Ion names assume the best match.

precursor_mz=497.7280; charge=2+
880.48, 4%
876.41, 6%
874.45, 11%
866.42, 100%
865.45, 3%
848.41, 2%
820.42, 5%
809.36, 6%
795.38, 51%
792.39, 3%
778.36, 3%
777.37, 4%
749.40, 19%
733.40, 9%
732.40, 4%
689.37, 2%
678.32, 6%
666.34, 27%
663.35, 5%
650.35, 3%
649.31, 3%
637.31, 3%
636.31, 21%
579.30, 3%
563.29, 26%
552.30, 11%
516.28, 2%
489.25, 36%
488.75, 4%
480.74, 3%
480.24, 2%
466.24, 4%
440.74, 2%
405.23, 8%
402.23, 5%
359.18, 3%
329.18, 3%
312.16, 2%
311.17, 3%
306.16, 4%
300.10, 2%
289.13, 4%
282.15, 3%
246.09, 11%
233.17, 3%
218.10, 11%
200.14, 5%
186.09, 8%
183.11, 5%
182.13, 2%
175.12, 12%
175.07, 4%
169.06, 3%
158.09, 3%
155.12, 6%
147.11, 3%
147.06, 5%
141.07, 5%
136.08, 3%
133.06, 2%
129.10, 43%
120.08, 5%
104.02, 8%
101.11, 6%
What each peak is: 147.11 y1, 402.23 y4, 516.28 y5, 663.35 y6, 792.39 y7, 129.10 y1-H2O, 175.07 a2, 101.11 imm K, 120.08 imm F
Sequences that fit:
#1 DSEFNPTGK: strong, 90%
Mods: none
Calculated monoisotopic mass: 993.4403 Da
Precursor mass error: +1.1 ppm
Matched intensity: 13%
Protein match: Xylose isomerase domain-containing protein TIM barrel (Celly_1663, F0RAT1)
Organism: Cellulophaga lytica
Apparently also in the isolation window: KAENFVMR, charge 2, m/z 497.76; its peaks: 175.12 y1, 200.14 b2, 306.16 y2, 329.18 b3, 405.23 y3, 552.30 y4, 666.34 y5, 689.37 b6, 795.38 y6, 866.42 y7

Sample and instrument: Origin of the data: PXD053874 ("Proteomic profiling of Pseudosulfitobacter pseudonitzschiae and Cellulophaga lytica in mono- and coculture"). The study covers Cellulophaga lytica and Pseudosulfitobacter pseudonitzschiae. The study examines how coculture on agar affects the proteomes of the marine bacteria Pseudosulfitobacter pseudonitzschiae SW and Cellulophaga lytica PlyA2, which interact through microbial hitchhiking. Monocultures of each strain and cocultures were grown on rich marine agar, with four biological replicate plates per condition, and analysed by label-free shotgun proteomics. Sample details: material: cells from agar colonies; medium: RMAR agar (1.2% agar). Proteolysis: trypsin. For these measurements the instrument was Orbitrap Exploris 480 and fragmentation was done by HCD.